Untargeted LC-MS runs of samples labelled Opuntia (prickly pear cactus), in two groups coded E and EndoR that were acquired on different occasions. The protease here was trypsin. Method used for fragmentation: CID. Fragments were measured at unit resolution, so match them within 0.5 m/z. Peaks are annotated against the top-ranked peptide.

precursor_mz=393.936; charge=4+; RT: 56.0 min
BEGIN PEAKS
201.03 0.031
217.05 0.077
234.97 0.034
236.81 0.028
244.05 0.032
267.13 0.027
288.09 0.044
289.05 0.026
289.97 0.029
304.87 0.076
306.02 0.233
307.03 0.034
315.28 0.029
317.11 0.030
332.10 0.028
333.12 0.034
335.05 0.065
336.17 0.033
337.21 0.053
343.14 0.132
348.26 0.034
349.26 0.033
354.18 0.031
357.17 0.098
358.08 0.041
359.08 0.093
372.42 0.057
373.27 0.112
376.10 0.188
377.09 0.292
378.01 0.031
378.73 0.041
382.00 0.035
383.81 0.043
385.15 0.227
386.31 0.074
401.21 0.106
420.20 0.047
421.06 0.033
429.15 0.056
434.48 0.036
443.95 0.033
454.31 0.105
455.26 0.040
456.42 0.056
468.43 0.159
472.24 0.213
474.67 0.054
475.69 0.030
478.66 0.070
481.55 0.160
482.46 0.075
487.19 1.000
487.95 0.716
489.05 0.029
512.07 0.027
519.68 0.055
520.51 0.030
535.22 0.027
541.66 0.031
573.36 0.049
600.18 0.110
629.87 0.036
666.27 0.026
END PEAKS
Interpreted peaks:
- 343.14: y_3
- 472.24: y_4
- 373.27: b_6
- 454.31: y_4-18
- 487.19: b_8 or y_10^2
Leading candidate: GGGGSGGGGGGGSIGEEVPK (60%) or SM[Oxidation]HVEPDTSTVPEK (20%) or something else (20%)
More than one sequence is compatible with the scan.